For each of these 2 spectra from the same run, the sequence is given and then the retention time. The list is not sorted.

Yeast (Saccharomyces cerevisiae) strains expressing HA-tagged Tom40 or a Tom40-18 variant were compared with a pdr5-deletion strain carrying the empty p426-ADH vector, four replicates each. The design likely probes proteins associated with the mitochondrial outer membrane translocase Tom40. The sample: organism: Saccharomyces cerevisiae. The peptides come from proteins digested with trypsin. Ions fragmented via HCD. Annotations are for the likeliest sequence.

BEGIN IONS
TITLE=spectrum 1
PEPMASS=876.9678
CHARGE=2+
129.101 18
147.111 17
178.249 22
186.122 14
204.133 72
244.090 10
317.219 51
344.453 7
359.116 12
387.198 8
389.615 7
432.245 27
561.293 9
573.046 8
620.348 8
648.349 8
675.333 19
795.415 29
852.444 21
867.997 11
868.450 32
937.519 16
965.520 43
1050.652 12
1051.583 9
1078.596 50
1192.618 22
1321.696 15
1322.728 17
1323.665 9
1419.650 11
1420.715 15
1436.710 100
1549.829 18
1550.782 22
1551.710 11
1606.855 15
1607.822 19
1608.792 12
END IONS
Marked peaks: y1-H2O (129.101) | y1 (147.111) | y2-H2O (186.122) | y2 (204.133) | y3 (317.219) | y4 (432.245) | y5 (561.293) | a5 (620.348) | b5 (648.349) | y6 (675.333) | b6 (795.415) | b7 (852.444) | prec-NH3++ (868.450) | b8 (965.520) | b9 (1078.596) | b11 (1321.696) | b12 (1436.710) | b13 (1549.829)
Candidates, best first:
1. RVTQYFGLLNEDLGK (confidence 99%)
tR = 92.8 min

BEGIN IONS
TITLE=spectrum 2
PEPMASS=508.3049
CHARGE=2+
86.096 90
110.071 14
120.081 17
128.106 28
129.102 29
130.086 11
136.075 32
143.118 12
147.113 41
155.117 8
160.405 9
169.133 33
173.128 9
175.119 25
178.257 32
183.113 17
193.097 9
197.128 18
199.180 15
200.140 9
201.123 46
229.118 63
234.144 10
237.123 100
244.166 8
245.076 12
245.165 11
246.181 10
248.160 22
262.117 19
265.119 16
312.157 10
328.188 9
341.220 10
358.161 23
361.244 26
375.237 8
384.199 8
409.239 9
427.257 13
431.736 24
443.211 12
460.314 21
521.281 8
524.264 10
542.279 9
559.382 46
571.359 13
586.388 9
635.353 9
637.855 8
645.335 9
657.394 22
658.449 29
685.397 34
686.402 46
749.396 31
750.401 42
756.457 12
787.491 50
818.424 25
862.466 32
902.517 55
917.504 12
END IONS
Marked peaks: L/I immonium (86.096) | y1-H2O (129.102) | y1-NH3 (130.086) | y1 (147.113) | a2 (201.123) | b2 (229.118) | y2 (248.160) | internal EVV (328.188) | b3 (358.161) | y3 (361.244) | internal EVVV (427.257) | internal DEVV (443.211) | y4 (460.314) | y5 (559.382) | y6 (658.449) | y7 (787.491) | y8 (902.517)
Candidates, best first:
1. LDEVVVITK (confidence 99%)
tR = 73.9 min